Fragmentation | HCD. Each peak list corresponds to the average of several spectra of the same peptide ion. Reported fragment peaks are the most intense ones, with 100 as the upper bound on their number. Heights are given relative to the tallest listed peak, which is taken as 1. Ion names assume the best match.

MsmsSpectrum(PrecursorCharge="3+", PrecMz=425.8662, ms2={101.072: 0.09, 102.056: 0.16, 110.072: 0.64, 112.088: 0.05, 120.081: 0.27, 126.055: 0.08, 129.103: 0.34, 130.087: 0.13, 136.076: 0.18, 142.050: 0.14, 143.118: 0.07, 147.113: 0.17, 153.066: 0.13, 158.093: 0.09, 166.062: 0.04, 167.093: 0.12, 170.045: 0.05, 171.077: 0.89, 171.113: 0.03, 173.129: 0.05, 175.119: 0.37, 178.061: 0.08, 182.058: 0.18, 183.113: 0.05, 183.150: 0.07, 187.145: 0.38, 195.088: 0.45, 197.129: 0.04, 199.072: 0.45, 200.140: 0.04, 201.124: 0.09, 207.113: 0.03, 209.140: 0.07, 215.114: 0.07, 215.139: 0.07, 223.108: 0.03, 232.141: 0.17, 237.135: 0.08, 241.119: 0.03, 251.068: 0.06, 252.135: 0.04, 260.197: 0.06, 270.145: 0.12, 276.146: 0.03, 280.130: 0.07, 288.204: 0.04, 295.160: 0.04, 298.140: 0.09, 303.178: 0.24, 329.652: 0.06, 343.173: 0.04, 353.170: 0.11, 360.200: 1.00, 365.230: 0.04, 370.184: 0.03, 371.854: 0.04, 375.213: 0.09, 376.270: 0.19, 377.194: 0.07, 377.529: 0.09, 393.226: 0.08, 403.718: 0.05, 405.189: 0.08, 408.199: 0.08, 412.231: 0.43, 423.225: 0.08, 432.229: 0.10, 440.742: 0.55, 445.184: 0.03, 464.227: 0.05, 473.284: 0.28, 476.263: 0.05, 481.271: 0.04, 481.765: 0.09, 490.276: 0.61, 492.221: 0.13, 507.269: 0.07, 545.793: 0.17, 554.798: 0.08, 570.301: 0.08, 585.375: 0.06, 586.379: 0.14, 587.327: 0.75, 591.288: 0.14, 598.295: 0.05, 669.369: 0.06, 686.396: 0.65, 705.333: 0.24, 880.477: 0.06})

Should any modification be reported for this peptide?
Yes, specifically phosphorylation on S1.

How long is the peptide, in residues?
The peptide is 12 residues long.

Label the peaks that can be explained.
y1 (175.119), y2 (232.141), y3 (303.178), y4 (360.200), y5 (473.284), y6 (587.327), y7 (686.396), y8(2+) (412.231), y9 (880.477), y9(2+) (440.742), y10(2+) (490.276), y11(2+) (554.798), y1-NH3 (158.093), y2-NH3 (215.114), y4-NH3 (343.173), y6-NH3 (570.301), y7-NH3 (669.369), y8-NH3(2+) (403.718), y9-NH3(2+) (432.229), y10-NH3(2+) (481.765), y11-H2O(2+) (545.793), b2-H3PO4 (199.072), b3-H3PO4 (298.140), b5-H3PO4 (492.221), b6-H3PO4 (591.288), b7-H3PO4 (705.333), b7-H3PO4(2+) (353.170), int(LG-CO) (143.118), int(GH-CO) (167.093), int(LG) (171.113), int(GH) (195.088), int(HV-CO) (209.140), int(HV) (237.135), int(VGHV) (393.226), int(GHVN) (408.199), imm E (102.056), imm H (110.072), imm R-NH3 (112.088)

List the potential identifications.
  S(+79.97)EVGHVNLGAGR - 99%

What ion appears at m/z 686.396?
The m/z 686.396 peak is y7, meaning the last 7 residues (VNLGAGR), charge 1+.

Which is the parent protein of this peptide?
2,3-bisphosphoglycerate-independent phosphoglycerate mutase (gpmI, P37689), residues 64 to 75.

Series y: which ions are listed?
y1, y2, y3, y4, y5, y6, y7, y8, y9, y10 and y11.

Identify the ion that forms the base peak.
The m/z 360.200 peak is y4, meaning the last 4 residues (GAGR), charge 1+.